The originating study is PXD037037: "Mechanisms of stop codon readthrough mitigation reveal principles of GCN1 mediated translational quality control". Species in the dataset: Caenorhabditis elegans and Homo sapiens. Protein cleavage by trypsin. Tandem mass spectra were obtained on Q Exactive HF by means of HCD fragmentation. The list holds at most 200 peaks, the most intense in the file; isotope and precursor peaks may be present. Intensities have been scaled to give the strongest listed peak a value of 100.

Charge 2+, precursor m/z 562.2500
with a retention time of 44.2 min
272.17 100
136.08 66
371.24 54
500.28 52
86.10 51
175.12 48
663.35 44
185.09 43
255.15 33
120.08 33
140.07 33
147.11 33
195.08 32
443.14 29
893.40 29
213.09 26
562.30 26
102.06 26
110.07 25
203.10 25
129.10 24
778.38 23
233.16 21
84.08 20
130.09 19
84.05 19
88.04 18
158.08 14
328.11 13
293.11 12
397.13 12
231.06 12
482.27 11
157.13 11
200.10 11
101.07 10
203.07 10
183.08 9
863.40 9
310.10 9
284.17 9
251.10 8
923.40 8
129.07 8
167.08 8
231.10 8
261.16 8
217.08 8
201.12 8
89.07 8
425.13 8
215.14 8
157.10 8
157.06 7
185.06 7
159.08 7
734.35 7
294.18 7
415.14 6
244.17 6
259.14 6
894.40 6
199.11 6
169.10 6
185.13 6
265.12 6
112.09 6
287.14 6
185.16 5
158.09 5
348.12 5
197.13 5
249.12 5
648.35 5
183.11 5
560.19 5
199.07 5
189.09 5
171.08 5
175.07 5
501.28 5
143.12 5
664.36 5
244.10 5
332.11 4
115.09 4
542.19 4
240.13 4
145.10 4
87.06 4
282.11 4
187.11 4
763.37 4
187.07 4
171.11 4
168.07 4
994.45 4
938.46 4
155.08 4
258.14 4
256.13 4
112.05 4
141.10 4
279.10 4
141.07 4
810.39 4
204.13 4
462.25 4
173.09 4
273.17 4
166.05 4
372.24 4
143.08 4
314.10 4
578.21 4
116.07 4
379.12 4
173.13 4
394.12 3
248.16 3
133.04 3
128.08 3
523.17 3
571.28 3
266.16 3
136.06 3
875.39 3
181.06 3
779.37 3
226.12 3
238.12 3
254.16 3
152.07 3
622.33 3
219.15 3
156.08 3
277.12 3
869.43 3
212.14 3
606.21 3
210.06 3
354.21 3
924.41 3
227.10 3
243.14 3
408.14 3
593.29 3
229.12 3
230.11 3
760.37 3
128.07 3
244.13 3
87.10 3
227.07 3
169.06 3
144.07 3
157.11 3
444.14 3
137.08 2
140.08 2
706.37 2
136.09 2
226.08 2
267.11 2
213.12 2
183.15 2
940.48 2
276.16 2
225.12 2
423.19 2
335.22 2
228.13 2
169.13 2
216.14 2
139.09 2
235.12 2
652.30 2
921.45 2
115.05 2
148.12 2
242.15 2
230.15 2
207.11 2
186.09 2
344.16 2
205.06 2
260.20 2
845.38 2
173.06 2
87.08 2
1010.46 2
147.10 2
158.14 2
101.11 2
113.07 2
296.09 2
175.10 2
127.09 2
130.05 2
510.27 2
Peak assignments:
ion	m/z
imm E-H2O	84.05
imm D	88.04
a1	102.06
imm R-NH3	112.09
imm Y	136.08
imm Y M+1	137.08
y1-H2O	157.11
y1-NH3	158.09
int. VP-CO	169.13
y1	175.12
int. TD-CO	189.09
int. VP	197.13
int. TD-H2O	199.07
int. EV-CO	201.12
int. DD-CO	203.07
a2	203.10
b2-H2O	213.09
int. TD	217.08
int. EV	229.12
int. DD	231.06
b2	231.10
int. DY-CO	251.10
y2-NH3	255.15
int. YE-CO	265.12
y2	272.17
y2 M+1	273.17
int. DY	279.10
int. YE	293.11
int. TDD-H2O	314.10
b3-H2O	328.11
int. TDD	332.11
y3-NH3	354.21
y3	371.24
y3 M+1	372.24
int. DDY	394.12
int. DYE	408.14
b4-H2O	443.14
b4-H2O M+1	444.14
y4-H2O	482.27
y4	500.28
y4 M+1	501.28
int. DDYE	523.17
b5-H2O	606.21
y5	663.35
y5 M+1	664.36
y6-H2O	760.37
y6	778.38
y7-H2O	875.39
y7	893.40
y7 M+1	894.40
y8	994.45
Candidate: ETDDYEVPR
ID confidence: 99%
Formula: C47H70N12O20; Monoisotopic mass: 1122.4829 Da; Share of listed intensity explained: 46%; Cleavages seen: 8 of 8; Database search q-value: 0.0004; Organism: Caenorhabditis elegans; Order not shown by the fragments: none